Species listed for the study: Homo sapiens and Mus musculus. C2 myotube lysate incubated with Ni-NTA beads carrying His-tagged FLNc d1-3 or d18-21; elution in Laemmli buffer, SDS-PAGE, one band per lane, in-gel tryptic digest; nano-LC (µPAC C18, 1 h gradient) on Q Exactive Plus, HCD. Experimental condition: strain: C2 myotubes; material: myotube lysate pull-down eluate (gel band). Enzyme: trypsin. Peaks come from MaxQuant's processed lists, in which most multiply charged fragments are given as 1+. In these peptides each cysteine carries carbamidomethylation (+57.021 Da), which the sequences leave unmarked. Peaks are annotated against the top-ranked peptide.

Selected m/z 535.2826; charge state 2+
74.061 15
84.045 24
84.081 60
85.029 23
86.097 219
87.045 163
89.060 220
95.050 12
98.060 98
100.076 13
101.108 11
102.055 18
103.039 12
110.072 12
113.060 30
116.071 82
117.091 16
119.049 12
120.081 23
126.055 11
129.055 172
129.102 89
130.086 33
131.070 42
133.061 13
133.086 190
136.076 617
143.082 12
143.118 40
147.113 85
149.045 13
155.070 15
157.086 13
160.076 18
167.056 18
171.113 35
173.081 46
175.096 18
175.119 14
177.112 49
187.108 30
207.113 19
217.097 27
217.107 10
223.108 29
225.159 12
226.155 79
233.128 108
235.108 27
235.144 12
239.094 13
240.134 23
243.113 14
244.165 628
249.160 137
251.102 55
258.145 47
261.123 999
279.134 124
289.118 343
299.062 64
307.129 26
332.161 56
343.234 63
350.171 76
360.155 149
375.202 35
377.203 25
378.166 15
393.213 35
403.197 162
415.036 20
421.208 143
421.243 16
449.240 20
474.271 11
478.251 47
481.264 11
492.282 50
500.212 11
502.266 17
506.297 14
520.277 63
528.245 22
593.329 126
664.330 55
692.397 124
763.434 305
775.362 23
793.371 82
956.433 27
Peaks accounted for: 147.113 (y1+ +K) | 244.165 (y2+ +P) | 343.234 (y3+ +V) | 506.297 (y4+ +Y) | 593.329 (y5+ +S) | 692.397 (y6+ +V) | 763.434 (y7+ +A) | 307.129 (b2+ +(+42.01)-TY) | 378.166 (b3+ +A) | 129.102 (y1-H2O+) | 130.086 (y1-NH3+) | 226.155 (y2-H2O+) | 289.118 (b2-H2O+) | 360.155 (b3-H2O+) | 116.071 (a1+) | 279.134 (a2+) | 350.171 (a3+) | 240.134 (internal-AVS-H2O) | 258.145 (internal-AVS) | 421.208 (internal-YAVS) | 449.240 (internal-VSYV) | 74.061 (imm. T) | 84.081 (imm. K-NH3) | 101.108 (imm. K) | 136.076 (imm. Y)
Matches:
- (+42.01)-TYAVSYVPK: 85%
Modified residues: acetylation on the N-terminus | Molecular formula: C51H76N10O15 | Calculated mass: 1068.5492 Da | Intensity explained: 46% | Backbone bonds with an ion: 7 of 8 | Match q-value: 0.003 | Precursor neutral mass: 1068.551 Da | Order not shown by the fragments: T1-Y2